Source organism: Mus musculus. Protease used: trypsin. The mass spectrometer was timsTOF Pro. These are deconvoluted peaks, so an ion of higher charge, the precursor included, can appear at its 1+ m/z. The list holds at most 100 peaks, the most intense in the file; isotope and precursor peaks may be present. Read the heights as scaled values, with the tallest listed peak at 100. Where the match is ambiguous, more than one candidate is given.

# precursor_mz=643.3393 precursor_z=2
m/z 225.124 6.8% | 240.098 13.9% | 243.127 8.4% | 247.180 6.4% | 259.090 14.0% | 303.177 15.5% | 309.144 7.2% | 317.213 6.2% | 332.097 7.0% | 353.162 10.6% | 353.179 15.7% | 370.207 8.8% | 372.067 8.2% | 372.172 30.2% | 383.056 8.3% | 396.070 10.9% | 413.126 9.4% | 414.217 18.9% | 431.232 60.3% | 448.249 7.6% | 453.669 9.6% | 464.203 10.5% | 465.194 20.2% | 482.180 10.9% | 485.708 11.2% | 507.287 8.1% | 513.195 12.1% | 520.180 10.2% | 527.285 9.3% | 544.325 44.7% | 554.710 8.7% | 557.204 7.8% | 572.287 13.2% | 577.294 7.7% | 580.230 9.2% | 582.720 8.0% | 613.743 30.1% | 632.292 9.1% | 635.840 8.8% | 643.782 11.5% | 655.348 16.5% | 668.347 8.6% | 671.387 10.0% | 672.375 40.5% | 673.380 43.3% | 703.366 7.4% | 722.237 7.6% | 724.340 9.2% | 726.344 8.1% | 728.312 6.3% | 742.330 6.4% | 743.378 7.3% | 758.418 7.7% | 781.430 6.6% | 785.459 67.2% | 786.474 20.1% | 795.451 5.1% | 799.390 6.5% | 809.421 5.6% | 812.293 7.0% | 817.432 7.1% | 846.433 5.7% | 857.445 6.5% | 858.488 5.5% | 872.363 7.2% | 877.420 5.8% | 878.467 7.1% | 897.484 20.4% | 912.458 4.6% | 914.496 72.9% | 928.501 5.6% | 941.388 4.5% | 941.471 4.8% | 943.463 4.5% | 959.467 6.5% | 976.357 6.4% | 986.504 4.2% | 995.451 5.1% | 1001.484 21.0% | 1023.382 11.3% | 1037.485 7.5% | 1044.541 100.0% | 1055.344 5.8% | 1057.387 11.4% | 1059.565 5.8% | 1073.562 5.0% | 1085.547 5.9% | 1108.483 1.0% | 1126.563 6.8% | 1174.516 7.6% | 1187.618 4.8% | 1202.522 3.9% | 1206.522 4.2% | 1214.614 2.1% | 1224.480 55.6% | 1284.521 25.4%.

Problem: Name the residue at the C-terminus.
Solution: Arginine (R)

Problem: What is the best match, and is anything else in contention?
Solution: ELEELQLQQR
Confidence: high

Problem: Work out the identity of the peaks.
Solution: 914.496 -> y7 | 785.459 -> y6 | 431.232 -> y3 | 544.325 -> y4 | 672.375 -> y5 | 372.172 -> b3 | 897.484 -> y7-NH3 | 414.217 -> y3-NH3 | 655.348 -> y5-NH3 | 303.177 -> y2 | 527.285 -> y4-NH3 | 724.340 -> b6-H2O | 370.207 -> int. QLQ | 225.124 -> b2-H2O

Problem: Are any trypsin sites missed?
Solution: The peptide contains none.

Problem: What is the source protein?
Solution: Meiosis-specific nuclear structural protein 1 (Mns1, Q61884), residues 426 to 435.

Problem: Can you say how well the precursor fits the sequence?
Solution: Against the calculated m/z of 643.3410, the error is -2.6 ppm.